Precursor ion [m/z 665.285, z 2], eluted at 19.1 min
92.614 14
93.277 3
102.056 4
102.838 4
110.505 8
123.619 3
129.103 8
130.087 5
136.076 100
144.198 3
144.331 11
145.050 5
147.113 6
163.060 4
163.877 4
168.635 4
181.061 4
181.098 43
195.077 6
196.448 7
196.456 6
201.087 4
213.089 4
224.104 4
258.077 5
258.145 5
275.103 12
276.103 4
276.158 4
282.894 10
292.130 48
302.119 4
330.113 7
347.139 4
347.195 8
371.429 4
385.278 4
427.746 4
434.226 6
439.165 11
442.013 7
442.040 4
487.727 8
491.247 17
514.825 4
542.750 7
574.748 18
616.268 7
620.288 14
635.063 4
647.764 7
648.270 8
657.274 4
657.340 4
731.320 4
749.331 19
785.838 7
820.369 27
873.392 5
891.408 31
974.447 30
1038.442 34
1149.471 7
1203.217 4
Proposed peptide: YQM(+15.99)AAEEGSAEK
Confidence in the match: almost certain, 99%
Formula: C54H84N14O23S | Calculated mass: 1328.5554 Da | Share of listed intensity explained: 64% | Cleavages seen: 10 of 11 | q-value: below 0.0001 | Organism: Sparus aurata | Order taken from the database: Y1-Q2
Matched peaks: immonium Y at 136.076, b2 at 292.130, y10 at 1038.442, y9 at 891.408, y10-CH4SO at 974.447, y8 at 820.369, y7 at 749.331, y11-H2O++ at 574.748, y5 at 491.247, y6 at 620.288, b2-NH3 at 275.103, b3 at 439.165, y1-H2O at 129.103, y3 at 347.195, y11-NH3 at 1149.471, y1 at 147.113, y4 at 434.226, y1-NH3 at 130.087, y2-H2O at 258.145, y9-H2O at 873.392, immonium E at 102.056, y7-H2O at 731.320, y2 at 276.158, int(QM(+15.99)) at 276.103, int(AE) at 201.087, int(QM(+15.99)A) at 347.139

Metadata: Derived from Sparus aurata. Conditions of this sample: material: skin mucus; treatment: hypoxia. Proteins were proteolysed with trypsin. These spectra were measured on Q Exactive.